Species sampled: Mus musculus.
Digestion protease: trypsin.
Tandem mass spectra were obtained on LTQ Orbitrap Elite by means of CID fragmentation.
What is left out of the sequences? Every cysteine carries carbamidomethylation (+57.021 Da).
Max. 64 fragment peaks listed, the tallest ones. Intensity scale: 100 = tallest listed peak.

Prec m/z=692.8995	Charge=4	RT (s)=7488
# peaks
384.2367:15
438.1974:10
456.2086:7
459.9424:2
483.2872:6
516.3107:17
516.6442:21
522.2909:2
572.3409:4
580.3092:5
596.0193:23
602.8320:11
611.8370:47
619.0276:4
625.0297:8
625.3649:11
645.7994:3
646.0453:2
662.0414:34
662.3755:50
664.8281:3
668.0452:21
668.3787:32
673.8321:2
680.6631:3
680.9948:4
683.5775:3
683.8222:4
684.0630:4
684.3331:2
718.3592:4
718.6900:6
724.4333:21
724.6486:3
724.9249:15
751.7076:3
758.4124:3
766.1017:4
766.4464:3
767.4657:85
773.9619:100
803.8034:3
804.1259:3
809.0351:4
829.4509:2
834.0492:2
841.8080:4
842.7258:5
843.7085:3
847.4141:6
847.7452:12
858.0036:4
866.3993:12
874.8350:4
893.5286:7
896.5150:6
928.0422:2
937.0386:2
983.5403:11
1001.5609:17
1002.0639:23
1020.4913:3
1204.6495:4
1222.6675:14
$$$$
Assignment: SRGVAGALRPLLQGAVPAASEPPVLDVK
Confidence: probable, 90%
Mods: none; Calculated monoisotopic mass: 2767.5708 Da; Precursor mass error: -0.7 ppm; Share of listed intensity explained: 69%; Backbone bonds with an ion: 9 of 27; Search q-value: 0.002; Protein: Cytochrome b-c1 complex subunit Rieske, mitochondrial (Uqcrfs1, Q9CR68); Position in protein: 19-46; Species: Mus musculus; Neutral mass: 2767.569 Da; Termini: one end was not made by the enzyme; Residues whose order the peaks leave open: S1-P10, L11-A15, P17-A18, P22-D26
Assignments: 384.24 y7++; 456.21 int PAASE; 483.29 b10++; 516.31 b16+++; 516.64 b16+++ isotope; 522.29 int PPVLD; 572.34 b18+++; 596.02 b19+++; 602.83 y12-H2O++; 611.84 y12++; 625.03 b20+++; 625.36 b20+++ isotope; 668.05 b21+++; 668.38 b21+++ isotope; 724.43 b15++; 767.47 y7; 773.96 b16++; 841.81 b26+++; 858.00 b18++; 874.84 b27+++; 893.53 b19++; 896.52 y8; 928.04 b20-H2O++; 937.04 b20++; 983.54 y9; 1001.56 b21++; 1002.06 b21++ isotope; 1204.65 y12-H2O; 1222.67 y12